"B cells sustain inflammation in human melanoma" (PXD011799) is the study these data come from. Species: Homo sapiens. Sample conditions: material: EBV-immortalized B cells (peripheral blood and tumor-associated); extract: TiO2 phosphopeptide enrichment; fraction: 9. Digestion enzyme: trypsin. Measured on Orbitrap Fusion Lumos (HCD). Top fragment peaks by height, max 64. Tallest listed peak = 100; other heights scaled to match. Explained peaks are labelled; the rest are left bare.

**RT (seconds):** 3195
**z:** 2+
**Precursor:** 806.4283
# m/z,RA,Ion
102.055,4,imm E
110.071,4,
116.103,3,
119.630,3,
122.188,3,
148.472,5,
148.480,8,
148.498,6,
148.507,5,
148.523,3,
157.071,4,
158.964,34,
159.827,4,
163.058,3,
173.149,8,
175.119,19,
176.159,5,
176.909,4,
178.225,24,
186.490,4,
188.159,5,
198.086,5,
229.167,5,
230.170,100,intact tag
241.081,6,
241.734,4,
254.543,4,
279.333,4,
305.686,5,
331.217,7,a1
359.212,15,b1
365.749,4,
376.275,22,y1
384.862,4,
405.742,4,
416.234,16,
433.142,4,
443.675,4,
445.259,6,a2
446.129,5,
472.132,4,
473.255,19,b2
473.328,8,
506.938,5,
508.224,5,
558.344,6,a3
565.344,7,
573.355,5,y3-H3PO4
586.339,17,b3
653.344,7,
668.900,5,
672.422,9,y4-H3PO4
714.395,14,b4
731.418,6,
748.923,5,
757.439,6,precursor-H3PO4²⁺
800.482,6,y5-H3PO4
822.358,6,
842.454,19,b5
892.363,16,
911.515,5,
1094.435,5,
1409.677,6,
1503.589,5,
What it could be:
#1 [+229.1629]-ENIQQVS[+79.9663]QK[+229.1629], 0.99
Mods: a TMT 6/10/11-plex tag on the N-terminus, phosphorylation on S7 and a TMT 6/10/11-plex tag on K9 | Calculated monoisotopic mass: 1610.8435 Da | Share of listed intensity explained: 44% | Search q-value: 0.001 | Protein: Oxidation resistance protein 1 (OXR1, Q8N573)